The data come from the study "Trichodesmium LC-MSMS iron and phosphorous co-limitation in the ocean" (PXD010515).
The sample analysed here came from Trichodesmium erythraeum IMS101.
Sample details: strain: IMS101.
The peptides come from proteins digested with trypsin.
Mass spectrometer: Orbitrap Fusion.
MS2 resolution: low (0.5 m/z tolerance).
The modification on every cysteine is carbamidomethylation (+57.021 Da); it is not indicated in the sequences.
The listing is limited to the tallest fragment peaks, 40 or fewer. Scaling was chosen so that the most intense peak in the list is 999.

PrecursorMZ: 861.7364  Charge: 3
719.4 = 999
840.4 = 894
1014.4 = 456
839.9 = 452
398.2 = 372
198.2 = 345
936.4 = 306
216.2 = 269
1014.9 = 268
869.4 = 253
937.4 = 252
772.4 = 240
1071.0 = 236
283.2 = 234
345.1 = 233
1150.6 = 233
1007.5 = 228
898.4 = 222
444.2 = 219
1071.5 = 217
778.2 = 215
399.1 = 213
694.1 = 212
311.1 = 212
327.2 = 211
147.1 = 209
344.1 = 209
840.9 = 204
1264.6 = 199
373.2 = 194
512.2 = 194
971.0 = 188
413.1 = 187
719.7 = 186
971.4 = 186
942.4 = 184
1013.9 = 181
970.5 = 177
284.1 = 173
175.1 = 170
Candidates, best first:
#1 GGNDVISGFGGN(deam)DELYGNRGDDLLK	0.45
#2 GGNDVISGFGGNDELYGN(deam)RGDDLLK	0.25
#3 GGN(deam)DVISGFGGNDELYGNRGDDLLK	0.05
Positional isomers that this scan does not fully resolve.
Precursor neutral mass: 2582.187 Da
Fragment assignments (top candidate): 840.4 = y15++, 1014.4 = y19++, 869.4 = y16++, 1071.0 = y20++, 1150.6 = y10, 327.2 = b4-NH3, 147.1 = y1, 344.1 = b4, 373.2 = y3, 971.0 = y18++, 942.4 = y17++, 970.5 = y9-NH3